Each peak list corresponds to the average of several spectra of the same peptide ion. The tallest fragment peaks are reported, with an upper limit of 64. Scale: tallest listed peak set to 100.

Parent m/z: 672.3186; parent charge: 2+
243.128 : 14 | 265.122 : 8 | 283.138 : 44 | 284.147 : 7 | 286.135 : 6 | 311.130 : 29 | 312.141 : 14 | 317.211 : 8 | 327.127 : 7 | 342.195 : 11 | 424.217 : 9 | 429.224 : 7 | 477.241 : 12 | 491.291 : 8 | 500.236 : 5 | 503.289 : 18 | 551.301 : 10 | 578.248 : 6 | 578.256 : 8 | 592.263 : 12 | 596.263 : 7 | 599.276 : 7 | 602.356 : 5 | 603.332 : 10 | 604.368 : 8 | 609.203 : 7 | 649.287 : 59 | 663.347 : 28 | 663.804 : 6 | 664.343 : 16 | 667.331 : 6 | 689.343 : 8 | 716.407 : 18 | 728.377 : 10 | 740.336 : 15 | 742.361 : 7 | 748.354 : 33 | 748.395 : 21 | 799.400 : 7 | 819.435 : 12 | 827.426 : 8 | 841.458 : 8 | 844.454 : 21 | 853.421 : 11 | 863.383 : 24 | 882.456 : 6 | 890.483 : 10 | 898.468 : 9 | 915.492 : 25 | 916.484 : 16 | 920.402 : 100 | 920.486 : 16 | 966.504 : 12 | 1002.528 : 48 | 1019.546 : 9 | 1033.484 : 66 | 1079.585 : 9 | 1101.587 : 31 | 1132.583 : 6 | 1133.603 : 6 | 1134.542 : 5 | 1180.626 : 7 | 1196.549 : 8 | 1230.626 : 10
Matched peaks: 283.138 = a2+ | 286.135 = LGD internal | 311.130 = b2+ | 424.217 = b3+ | 477.241 = y5+ | 578.256 = b5-H2O+ | 592.263 = y6+ | 596.263 = b5+ | 649.287 = y7+ | 748.354 = y8+ | 863.383 = y9+ | 920.402 = y10+ | 1033.484 = y11+ | 1196.549 = y12+
What it could be:
1. FYLGDVGN(+0.98)GAAMK | 0.99
Formula: C60H90N14O19S; Backbone bonds with an ion: 8 of 12

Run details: The origin of the sample is Zea mays. Fragmentation used: CID.